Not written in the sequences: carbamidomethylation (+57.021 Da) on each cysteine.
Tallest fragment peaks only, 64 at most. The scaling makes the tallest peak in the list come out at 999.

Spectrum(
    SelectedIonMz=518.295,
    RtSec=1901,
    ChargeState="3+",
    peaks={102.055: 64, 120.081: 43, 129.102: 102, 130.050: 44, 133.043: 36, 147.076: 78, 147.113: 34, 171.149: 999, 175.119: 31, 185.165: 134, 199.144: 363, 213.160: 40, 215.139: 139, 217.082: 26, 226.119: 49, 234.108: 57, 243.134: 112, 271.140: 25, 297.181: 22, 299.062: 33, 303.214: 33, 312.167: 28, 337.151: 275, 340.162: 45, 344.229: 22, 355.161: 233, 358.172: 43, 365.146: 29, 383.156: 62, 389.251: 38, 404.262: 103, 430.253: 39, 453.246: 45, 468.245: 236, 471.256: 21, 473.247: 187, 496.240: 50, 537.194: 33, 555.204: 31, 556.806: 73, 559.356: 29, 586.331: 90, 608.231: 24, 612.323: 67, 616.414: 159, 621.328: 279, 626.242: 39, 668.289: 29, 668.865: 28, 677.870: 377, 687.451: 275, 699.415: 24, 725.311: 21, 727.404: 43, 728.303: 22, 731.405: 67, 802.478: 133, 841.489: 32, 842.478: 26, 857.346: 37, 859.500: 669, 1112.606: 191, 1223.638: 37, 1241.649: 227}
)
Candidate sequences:
* VVIED[Dehydrated]GVGDAVLTRK, probability 85%
Mods: dehydration on D5
Elemental formula: C68H117N19O22
Theoretical neutral mass: 1551.8621 Da
Share of listed intensity explained: 70%
Bonds covered: 11 of 14
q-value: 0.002
Organism: Mus musculus
Ion assignments:
| m/z | ion |
|---|---|
| 171.149 | a2 |
| 859.500 | y8 |
| 677.870 | y13(2+) |
| 199.144 | b2 |
| 621.328 | y12(2+) |
| 687.451 | y6 |
| 1241.649 | y12 |
| 1112.606 | y11 |
| 616.414 | y5 |
| 215.139 | int. LT |
| 185.165 | int. VI-CO |
| 802.478 | y7 |
| 243.134 | int. IE |
| 404.262 | y3 |
| 129.102 | y1-H2O |
| 556.806 | y11(2+) |
| 612.323 | y12-H2O(2+) |
| 102.055 | imm. E |
| 383.156 | int. ED[Dehydrated]GV |
| 727.404 | y14(2+) |
| 213.160 | int. VI |
| 430.253 | y8(2+) |
| 1223.638 | y12-H2O |
| 147.113 | y1 |
| 303.214 | y2 |
| 841.489 | y8-H2O |
| 668.865 | y13-H2O(2+) |
| 842.478 | y8-NH3 |
| 344.229 | y6(2+) |

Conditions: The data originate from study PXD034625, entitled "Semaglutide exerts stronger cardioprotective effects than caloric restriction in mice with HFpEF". Sampled organism(s): Mus musculus. Experimental condition: material: blood plasma. The proteins had been digested by trypsin. Fragment ions were generated by HCD.